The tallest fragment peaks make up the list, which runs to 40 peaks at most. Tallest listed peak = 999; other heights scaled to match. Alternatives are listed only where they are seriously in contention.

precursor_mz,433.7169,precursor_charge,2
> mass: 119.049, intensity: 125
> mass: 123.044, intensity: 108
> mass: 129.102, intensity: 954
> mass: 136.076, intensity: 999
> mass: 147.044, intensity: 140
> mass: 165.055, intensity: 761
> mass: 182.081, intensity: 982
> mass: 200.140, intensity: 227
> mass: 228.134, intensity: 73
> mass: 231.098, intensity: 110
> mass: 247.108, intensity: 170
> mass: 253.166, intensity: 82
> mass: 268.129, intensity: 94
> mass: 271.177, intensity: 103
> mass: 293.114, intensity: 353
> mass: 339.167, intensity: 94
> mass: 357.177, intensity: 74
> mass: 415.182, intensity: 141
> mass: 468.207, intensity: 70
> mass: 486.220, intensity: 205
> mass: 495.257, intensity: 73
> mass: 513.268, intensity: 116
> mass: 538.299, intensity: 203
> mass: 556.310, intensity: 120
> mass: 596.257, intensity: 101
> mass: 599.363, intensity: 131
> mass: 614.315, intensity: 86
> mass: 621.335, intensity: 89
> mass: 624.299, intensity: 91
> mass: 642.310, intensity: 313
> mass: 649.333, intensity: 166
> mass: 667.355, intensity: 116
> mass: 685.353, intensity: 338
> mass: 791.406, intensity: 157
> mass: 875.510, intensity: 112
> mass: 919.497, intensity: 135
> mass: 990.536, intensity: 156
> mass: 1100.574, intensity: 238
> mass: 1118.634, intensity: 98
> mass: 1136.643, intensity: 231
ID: AKAPSTEY (confidence 99%)
PTMs: none
Molecular formula: C38H59N9O14
Calculated monoisotopic mass: 865.4181 Da
Precursor error: +1.3 ppm
Protein match: Polypeptide N-acetylgalactosaminyltransferase 5 (GALNT5, Q7Z7M9)
Position in protein: 398-405
Order taken from the database: A1-K2, P4-S5
Interpreted peaks:
136.076 → immonium Y
182.081 → y1
200.140 → b2
228.134 → b5 2+
231.098 → int(TE)
253.166 → b3-H2O
271.177 → b3
293.114 → y2-H2O
357.177 → int(APST)
415.182 → int(PSTE)
538.299 → b6-H2O
556.310 → b6
596.257 → y5
685.353 → b7
Probable second peptide in the scan: AKKRDIYDKY, charge 3, m/z 433.91; its peaks: b5 599.363, b7 875.510, b8 990.536, y8 1100.574, b9 1118.634

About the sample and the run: The material is from Homo sapiens. The sample: material: primary tumor tissue (colon); clinical group: colorectal adenocarcinoma; extract: HLA class I peptides (W6/32 immunoprecipitation). Peptides analyzed as is, no protease digest. Instrument used: Orbitrap Ascend.